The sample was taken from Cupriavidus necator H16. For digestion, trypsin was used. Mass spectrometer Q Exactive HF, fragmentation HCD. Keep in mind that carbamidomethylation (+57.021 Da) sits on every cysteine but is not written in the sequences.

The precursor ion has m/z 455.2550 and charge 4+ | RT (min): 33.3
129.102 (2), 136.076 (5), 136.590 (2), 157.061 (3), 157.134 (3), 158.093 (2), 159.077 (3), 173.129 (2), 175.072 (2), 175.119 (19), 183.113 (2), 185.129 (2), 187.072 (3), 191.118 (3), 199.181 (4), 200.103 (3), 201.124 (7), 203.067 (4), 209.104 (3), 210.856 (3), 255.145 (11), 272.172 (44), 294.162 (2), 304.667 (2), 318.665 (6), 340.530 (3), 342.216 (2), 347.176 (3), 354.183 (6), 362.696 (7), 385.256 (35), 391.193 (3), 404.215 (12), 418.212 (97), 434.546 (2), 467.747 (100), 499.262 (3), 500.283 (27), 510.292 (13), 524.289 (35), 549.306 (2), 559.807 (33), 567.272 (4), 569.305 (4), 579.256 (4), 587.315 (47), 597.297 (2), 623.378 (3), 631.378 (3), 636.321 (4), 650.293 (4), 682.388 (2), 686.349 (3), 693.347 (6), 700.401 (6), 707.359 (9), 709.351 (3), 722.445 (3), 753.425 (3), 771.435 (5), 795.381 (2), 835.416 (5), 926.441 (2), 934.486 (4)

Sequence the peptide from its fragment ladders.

With a charge of 4+, the precursor at m/z 455.2550 amounts to 1816.991 Da as a neutral molecule.

y ions in order from the C-terminus, measured from water plus a proton (19.018):
y1 175.119: +156.101 = R
y2 272.172: +97.053 = P
y3 385.256: +113.084 = L/I
y4 500.283: +115.027 = D
y5 587.315: +87.032 = S
y6 700.401: +113.086 = L/I
y7 771.435: +71.034 = A
Final y -> MH+: 1046.56 = a gap, left open

The b ions, taken from the N-terminus, build up from a proton (1.007):
b ion 499.262: +498.255 = a gap, left open
b ion 636.321: +137.059 = H
b ion 707.359: +71.038 = A
b ion 835.416: +128.057 = Q
b ion 934.486: +99.070 = V

The complement of y 771.435 lies 113.08 from b 934.486: L/I

That gives {498.255}HAQVLALSDLPR; these steps do not settle the rest. I and L are not distinguished.

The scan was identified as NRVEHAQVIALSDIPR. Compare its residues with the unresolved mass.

NRVE weighs 498.255, for the gap of 498.255.
The whole peptide comes to 1816.991 Da, against 1816.991 measured.

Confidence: 99%
Fragment matches: 467.747 b(8)(2+) | 418.212 b(7)(2+) | 587.315 y(5) | 272.172 y(2) | 385.256 y(3) | 524.289 b(9)(2+) | 559.807 b(10)(2+) | 500.283 y(4) | 175.119 y(1) | 255.145 y(2)-NH3 | 707.359 b(6) | 201.124 int. LS | 354.183 b(6)(2+) | 318.665 b(5)(2+) | 700.401 y(6) | 771.435 y(7) | 835.416 b(7) | 636.321 b(5) | 934.486 b(8) | 203.067 int. SD | 569.305 y(5)-H2O | 499.262 b(4) | 209.104 int. HA | 753.425 y(7)-H2O | 200.103 int. AQ | 157.134 int. IA-CO | 682.388 y(6)-H2O | 175.072 int. SD-CO | 294.162 y(5)(2+) | 158.093 y(1)-NH3 | 173.129 int. LS-CO | 136.590 y(2)(2+) | 183.113 int. LS-H2O | 185.129 int. IA